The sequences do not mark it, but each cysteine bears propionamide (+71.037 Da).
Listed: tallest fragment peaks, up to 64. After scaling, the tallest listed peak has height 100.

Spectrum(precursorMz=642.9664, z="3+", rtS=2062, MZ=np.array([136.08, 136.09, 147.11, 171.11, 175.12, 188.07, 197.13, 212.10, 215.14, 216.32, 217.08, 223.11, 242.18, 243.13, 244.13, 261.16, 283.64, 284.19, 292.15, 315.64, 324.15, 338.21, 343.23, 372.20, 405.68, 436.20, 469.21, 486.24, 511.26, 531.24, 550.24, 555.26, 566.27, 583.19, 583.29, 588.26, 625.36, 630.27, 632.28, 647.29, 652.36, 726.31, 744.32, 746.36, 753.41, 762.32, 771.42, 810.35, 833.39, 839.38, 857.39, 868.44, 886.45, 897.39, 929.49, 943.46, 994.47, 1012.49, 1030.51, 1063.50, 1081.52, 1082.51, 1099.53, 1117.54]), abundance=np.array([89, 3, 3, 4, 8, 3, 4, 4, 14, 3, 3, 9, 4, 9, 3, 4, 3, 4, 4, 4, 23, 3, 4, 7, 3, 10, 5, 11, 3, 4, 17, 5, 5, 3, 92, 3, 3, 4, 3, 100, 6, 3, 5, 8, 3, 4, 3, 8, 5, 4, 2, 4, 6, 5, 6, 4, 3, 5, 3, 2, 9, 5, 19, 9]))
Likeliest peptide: ELLKGETDGSSYPNGGM[Oxidation]R
Probability: 0.99
Alternative assignments: nothing close
PTMs: oxidation on M17 | Formula: C79H127N23O31S | Intensity explained: 78% | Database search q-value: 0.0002 | Protein: GS catalytic domain-containing protein (PANT1444_LOCUS1735, A0A7S0DYV9) | Protein positions: 133-150 | Observed mass: 1925.877 Da | Residues whose order the peaks leave open: E1-L2, L3-T7, G9-S10, G15-M17
Annotation: 136.08 is immonium Y; 175.12 is y1; 212.10 is internal PN; 215.14 is a2; 217.08 is internal TD; 242.18 is internal LK; 243.13 is b2; 292.15 is y6-CH4SO++; 315.64 is y6-NH3++; 324.15 is y6++; 338.21 is b3-H2O; 372.20 is y4-CH4SO; 405.68 is y7++; 436.20 is y4; 486.24 is y5-CH4SO; 550.24 is y5; 583.29 is y6-CH4SO; 630.27 is y6-NH3; 647.29 is y6; 652.36 is b6-H2O; 753.41 is b7-H2O; 771.42 is b7; 810.35 is y7; 833.39 is y8-CH4SO; 868.44 is b8-H2O; 886.45 is b8; 897.39 is y8; 1012.49 is b10-H2O; 1030.51 is b10; 1099.53 is b11-H2O; 1117.54 is b11

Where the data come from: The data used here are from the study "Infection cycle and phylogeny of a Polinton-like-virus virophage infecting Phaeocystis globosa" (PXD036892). Sample details: method: Q Exactive HF. Digestion enzyme: trypsin. MS/MS fragmentation: HCD.